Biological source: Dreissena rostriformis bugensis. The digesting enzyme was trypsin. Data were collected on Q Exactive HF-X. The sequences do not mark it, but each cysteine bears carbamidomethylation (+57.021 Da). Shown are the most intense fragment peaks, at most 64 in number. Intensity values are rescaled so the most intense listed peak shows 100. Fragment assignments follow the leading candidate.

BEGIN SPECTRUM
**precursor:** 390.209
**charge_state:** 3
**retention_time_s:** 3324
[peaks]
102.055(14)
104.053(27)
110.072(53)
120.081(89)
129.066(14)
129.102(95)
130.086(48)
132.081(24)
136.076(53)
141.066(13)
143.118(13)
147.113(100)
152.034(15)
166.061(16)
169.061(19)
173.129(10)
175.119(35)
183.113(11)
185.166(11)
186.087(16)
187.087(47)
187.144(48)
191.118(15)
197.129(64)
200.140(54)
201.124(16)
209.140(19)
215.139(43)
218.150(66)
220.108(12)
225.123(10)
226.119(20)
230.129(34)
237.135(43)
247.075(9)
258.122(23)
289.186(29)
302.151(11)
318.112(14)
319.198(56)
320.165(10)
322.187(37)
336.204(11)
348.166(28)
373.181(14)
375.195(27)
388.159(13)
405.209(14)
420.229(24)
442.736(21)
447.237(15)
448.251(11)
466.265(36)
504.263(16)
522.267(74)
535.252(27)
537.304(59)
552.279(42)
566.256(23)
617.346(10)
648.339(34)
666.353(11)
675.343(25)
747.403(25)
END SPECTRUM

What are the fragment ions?
147.113,y1 +K
218.150,y2 +A
289.186,y3 +A
420.229,y4 +M
535.252,y5 +D
648.339,y6 +L
747.403,y7 +V
442.736,y8^2 +H
186.087,b2 +GQ
375.195,b7^2
129.102,y1-H2O
130.086,y1-NH3
200.140,y2-H2O
201.124,y2-NH3
169.061,b2-NH3
504.263,b5-NH3
617.346,b6-NH3
318.112,internal-DMA
336.204,internal-VHV
104.053,imm M
110.072,imm H

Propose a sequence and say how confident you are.
GQVHVLDMAAK (confident)

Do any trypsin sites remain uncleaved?
There are none.

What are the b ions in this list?
b2 and b7.

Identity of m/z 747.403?
m/z: 747.403 | Ion: y7 | Description: the last 7 residues (VLDMAAK), charge 1+

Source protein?
ATP citrate synthase (DPMN_063159, A0A9D4CAR3, Dreissena polymorpha), residues 207 to 217.